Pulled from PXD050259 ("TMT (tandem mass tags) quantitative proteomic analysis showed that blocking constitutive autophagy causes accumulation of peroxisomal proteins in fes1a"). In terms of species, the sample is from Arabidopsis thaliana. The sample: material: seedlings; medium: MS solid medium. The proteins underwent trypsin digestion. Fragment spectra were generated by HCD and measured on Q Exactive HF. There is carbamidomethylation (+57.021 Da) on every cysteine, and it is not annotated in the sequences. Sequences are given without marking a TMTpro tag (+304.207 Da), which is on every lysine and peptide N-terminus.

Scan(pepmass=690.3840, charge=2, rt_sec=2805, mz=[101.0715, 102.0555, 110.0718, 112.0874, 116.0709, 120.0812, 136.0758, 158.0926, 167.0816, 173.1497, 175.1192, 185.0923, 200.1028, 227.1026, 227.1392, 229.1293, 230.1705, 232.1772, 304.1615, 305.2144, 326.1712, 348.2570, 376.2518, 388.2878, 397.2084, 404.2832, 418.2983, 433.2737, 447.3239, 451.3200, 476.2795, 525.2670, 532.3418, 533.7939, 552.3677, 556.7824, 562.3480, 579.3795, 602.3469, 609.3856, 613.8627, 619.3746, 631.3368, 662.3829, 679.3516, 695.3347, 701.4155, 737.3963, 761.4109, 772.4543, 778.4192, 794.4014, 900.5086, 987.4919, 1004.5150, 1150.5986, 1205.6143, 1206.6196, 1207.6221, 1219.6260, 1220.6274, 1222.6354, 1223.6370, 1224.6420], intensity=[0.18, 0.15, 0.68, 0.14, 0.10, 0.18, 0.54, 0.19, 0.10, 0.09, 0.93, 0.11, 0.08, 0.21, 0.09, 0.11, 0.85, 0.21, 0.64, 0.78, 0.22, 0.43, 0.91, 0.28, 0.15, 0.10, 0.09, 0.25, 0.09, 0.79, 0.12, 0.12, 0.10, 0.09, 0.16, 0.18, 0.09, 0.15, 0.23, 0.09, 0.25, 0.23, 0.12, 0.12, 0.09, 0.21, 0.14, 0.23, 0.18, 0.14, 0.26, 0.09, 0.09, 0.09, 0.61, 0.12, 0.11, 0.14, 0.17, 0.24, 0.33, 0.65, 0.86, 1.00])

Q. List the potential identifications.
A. {"APEVAQFSAR": "very high"}

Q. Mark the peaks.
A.
101.0715	immonium Q
102.0555	immonium E
112.0874	immonium R-NH3
120.0812	immonium F
158.0926	y1-NH3
175.1192	y1
229.1293	y2-NH3
305.2144	whole tag
326.1712	int(PEV)
348.2570	a1
376.2518	b1
397.2084	int(PEVA)
525.2670	int(PEVAQ)
602.3469	b3
679.3516	y6
701.4155	b4
772.4543	b5
778.4192	y7
900.5086	b6
987.4919	y9-NH3
1004.5150	y9

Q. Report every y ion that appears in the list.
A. y1, y6, y7 and y9.

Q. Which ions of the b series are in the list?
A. b1, b3, b4, b5 and b6.

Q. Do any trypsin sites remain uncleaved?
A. No site was missed.